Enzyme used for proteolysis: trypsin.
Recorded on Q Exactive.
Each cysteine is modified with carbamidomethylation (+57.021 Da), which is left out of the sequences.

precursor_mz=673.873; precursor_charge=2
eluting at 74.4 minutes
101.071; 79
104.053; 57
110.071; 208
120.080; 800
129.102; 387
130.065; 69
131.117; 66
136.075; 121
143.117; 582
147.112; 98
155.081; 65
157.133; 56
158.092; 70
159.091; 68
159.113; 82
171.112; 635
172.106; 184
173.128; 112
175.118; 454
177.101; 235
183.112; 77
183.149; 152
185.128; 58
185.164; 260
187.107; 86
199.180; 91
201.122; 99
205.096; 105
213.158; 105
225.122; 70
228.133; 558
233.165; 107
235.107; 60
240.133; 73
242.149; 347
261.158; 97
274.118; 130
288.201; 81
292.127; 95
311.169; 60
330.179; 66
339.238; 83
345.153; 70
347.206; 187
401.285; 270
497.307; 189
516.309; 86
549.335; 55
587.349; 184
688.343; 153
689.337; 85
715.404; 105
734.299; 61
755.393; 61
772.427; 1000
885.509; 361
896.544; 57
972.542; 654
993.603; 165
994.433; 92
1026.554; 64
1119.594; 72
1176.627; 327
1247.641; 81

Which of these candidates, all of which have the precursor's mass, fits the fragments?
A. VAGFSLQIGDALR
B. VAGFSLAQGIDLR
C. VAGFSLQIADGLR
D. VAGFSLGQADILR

D, peptide VAGFSLGQADILR.

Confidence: almost certain
Identified fragments:
- y(1), 175.118
- y(2), 288.201
- y(3), 401.285
- y(4), 516.309
- y(5), 587.349
- y(6), 715.404
- y(7), 772.427
- y(8), 885.509
- y(9), 972.542
- y(11), 1176.627
- b(2), 171.112
- b(3), 228.133
- y(1)-NH3, 158.092
- a(2), 143.117
- int. SL-CO, 173.128
- int. GF-CO, 177.101
- int. SL-H2O, 183.112
- int. SL, 201.122
- int. GF, 205.096
- int. FS, 235.107
- int. GFS-H2O, 274.118
- int. GFS, 292.127
- imm(Q), 101.071
- imm(F), 120.080